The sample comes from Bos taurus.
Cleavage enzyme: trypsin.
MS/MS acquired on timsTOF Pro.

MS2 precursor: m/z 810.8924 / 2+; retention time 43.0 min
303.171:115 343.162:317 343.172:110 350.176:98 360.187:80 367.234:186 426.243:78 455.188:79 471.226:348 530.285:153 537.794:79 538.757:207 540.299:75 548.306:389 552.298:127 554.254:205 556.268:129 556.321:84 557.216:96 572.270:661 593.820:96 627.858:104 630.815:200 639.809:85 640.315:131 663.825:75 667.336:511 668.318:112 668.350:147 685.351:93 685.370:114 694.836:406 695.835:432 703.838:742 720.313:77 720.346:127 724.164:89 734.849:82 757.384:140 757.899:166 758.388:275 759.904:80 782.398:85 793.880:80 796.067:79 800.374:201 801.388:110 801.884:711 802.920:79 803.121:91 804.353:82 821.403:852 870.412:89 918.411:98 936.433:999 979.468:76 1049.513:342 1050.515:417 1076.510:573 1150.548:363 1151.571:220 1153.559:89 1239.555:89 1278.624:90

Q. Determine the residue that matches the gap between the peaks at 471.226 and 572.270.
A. The two peaks differ by 101.044; this matches threonine (T), residue mass 101.048.

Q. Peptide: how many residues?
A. Its length is 14 residues.

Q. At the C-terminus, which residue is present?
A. K, that is, lysine.

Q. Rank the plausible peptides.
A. DVQQTLS[Formyl]PGDELYK - probable

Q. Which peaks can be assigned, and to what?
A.
- y8, 936.433
- y7, 821.403
- y12++, 703.838
- p-H2O++, 801.884
- b5, 572.270
- y5, 667.336
- y9 M+1, 1050.515
- y12-H2O++, 694.836
- y10, 1150.548
- b4, 471.226
- y9, 1049.513
- b3, 343.162
- b5-H2O, 554.254
- b7, 800.374
- y11-H2O++, 630.815
- y11++ M+1, 640.315
- y4, 552.298
- b6-NH3, 668.318
- y8-H2O, 918.411
- b6, 685.351
- y11, 1278.624
- y11++, 639.809

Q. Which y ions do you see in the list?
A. y4, y5, y7, y8, y9, y10, y11 and y12.

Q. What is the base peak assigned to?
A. Ion y8 is the peak at m/z 936.433: the last 8 residues (SPGDELYK), charge 1+.

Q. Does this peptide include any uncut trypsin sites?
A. No missed sites.

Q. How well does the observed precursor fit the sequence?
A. Error +1.5 ppm vs. calculated m/z 810.8912.